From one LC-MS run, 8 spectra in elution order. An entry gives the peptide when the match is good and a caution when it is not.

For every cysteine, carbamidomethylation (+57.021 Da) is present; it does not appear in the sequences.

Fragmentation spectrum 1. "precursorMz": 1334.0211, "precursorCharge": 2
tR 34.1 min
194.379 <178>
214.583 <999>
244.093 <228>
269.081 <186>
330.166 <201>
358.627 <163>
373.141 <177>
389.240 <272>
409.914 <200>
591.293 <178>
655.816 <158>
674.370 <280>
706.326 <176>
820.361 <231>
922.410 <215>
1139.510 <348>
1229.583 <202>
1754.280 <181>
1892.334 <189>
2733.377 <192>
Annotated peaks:
mz,ion
389.240,y3 +LEK
591.293,y5 +SD
706.326,y6 +D
820.361,y7 +N
244.093,b2 +NE
Interpretation: NEYGSGSGNGSGSGSCDTATNDSDLEK selected as M+1 (weak)

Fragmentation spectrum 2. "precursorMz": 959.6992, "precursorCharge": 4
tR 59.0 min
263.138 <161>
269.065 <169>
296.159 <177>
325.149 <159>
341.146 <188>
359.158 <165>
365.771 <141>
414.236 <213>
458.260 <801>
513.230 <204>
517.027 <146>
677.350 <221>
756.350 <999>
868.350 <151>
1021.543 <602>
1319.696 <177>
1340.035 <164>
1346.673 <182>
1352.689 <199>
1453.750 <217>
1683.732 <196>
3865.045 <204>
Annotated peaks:
mz,ion
1021.543,y9
1352.689,y12 +PSF
1453.750,y13 +T
359.158,b3 +DKD
1683.732,b15
341.146,b3-H2O
296.159,internal PPT
Interpretation: DKDVPMVDSHEATEEPPTTSTNTPSFPHLAQEQAK selected as M+1 (weak)

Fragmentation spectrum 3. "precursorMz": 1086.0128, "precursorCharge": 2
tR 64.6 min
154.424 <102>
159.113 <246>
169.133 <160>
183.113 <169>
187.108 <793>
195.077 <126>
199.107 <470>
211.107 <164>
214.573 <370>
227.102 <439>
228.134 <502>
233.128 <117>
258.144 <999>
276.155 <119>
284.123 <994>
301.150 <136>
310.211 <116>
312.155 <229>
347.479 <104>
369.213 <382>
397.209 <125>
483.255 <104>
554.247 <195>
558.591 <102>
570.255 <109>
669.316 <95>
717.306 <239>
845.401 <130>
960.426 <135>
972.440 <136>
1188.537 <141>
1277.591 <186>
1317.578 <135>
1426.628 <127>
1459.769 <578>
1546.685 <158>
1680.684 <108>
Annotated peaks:
mz,ion
276.155,y2 +EK
554.247,y4 +YD
717.306,y5 +Y
845.401,y6 +K
960.426,y7 +D
1188.537,y9 +EV
1317.578,y10 +E
1546.685,y12 +TQ
228.134,b2 +LN
258.144,y2-H2O
211.107,b2-NH3
284.123,internal PEG
397.209,internal PEGL
570.255,internal DKYY
Interpretation: LNPEGLTQEEVDKYYDEK selected as M+1 (very strong)

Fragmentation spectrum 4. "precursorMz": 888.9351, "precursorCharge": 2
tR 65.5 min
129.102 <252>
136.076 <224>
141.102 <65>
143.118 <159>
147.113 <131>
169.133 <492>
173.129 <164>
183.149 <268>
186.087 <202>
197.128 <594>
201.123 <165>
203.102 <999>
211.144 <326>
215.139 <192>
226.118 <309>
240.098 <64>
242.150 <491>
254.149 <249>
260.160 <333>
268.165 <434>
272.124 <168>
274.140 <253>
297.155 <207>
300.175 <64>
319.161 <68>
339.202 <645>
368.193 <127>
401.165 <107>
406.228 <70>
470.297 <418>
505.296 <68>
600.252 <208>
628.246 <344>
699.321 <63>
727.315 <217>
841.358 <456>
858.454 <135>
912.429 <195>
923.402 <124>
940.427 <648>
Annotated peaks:
mz,ion
203.102,y2 +PS
274.140,y3 +A
628.246,b6
727.315,b7 +V
841.358,b8 +N
940.427,b9 +V
923.402,b9-NH3
600.252,a6
699.321,a7
912.429,a9
268.165,internal APV
297.155,internal PQA
339.202,internal AAPV
368.193,internal PQAA
Interpretation: DNFGGHVNVPQAAPVAPS (strong)

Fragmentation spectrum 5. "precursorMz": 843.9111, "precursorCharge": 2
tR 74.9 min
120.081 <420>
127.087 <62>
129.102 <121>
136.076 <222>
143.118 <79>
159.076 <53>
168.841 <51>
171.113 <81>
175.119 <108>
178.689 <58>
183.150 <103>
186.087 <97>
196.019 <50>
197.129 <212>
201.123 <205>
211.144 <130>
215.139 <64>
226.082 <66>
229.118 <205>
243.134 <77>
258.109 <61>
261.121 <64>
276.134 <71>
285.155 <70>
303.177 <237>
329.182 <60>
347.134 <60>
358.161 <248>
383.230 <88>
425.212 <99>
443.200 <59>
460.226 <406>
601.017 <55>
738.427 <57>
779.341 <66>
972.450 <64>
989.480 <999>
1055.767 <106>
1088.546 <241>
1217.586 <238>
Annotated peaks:
mz,ion
175.119,y1 +R
460.226,y4 +NGN
779.341,y7 +FGD
989.480,y9 +PI
1088.546,y10 +V
1217.586,y11 +E
186.087,b2 +AN
443.200,y4-NH3
972.450,y9-NH3
143.118,internal GI-CO
171.113,internal GI
183.150,internal PI-CO
197.129,internal VP
201.123,internal EV-CO
211.144,internal PI
215.139,internal IE-CO
229.118,internal EV
243.134,internal IE
285.155,internal NGI
120.081,Imm-F
Interpretation: ANNGIEVPIFGDNGNR (strong)

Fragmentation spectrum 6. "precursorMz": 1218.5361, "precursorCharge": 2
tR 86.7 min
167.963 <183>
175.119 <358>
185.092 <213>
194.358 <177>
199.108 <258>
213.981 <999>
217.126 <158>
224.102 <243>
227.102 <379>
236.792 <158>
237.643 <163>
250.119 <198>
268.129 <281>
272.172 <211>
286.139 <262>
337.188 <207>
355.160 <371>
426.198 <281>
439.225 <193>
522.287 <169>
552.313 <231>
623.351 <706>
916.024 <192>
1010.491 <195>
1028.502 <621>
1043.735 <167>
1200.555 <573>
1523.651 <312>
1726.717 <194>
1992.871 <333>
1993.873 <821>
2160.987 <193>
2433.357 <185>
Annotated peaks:
mz,ion
175.119,y1 +R
439.225,y3 +YT
552.313,y4 +L
623.351,y5 +A
1028.502,y8 +EFE
1200.555,y10 +GD
1523.651,y12 +CY
1992.871,y17
185.092,b2 +SP
286.139,b3 +T
1010.491,y8-H2O
268.129,b3-H2O
355.160,b4-H2O
426.198,b5-H2O
199.108,internal PT
Interpretation: SPTSAPGLSDCYGDEFEALYTR (strong)

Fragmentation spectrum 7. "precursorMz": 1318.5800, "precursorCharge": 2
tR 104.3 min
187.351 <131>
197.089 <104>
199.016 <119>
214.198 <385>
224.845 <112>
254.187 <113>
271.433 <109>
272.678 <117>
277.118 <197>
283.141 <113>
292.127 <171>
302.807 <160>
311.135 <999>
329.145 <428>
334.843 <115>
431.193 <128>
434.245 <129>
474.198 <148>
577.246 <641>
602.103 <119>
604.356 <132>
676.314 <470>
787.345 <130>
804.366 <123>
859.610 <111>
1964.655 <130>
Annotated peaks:
mz,ion
577.246,y5
676.314,y6 +V
804.366,y7 +Q
329.145,b3 +EAQ
787.345,y7-NH3
311.135,b3-H2O
474.198,b4-H2O
277.118,internal FE
292.127,internal QY
Interpretation: EAQYFFEDLMSENLNQVGDEEK selected as M+1 (weak)

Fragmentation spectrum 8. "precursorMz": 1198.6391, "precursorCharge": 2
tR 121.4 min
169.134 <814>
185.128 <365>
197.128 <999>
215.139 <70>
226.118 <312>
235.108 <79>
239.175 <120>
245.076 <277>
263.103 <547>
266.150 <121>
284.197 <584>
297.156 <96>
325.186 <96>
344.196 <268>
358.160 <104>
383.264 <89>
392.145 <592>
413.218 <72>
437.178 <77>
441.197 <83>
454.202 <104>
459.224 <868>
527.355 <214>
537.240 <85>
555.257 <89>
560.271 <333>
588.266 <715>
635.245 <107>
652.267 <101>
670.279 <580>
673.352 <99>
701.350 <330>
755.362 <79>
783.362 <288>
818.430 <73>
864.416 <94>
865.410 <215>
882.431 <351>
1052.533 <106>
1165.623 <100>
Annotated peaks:
mz,ion
818.430,y7
185.128,b2 +LA
284.197,b3 +V
383.264,b4 +V
1052.533,b11
1165.623,b12 +L
Interpretation: LAVVPQGGNTDLVGASVPVFDEIV (moderate)

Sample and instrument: Sample: Saccharomyces cerevisiae. Baker's yeast strains (wild type, RPN4 deletion, and reduced-proteasome PRE1 promoter mutant) were exposed briefly to ethanol. The proteomes were compared to see how the ubiquitin-proteasome system and Rpn4 shape the ethanol stress response. Cells lysed by sonication in ProteaseMAX, reduced, alkylated, trypsin digested, desalted on Oasis HLB. Nano LC C18 (120 min gradient) on Q Exactive HF, DDA top 15. Sample conditions: medium: YPD. Enzymatic digestion was performed using trypsin. Instrument | Q Exactive HF.